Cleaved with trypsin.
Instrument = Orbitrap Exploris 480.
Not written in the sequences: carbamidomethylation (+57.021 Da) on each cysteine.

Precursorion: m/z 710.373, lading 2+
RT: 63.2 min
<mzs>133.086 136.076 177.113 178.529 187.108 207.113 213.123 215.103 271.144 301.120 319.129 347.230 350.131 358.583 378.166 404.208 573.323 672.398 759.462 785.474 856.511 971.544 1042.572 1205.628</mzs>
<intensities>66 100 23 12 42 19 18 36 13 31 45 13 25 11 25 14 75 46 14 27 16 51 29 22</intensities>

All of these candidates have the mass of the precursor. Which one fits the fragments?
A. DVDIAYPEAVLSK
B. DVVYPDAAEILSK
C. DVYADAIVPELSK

C.

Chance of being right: 99%
Fragment matches:
ion	m/z
Y immonium	136.076
a2	187.108
b2	215.103
y3	347.230
int(YAD)	350.131
b3	378.166
y5	573.323
y6	672.398
y7	785.474
y8	856.511
y9	971.544
y10	1042.572
y11	1205.628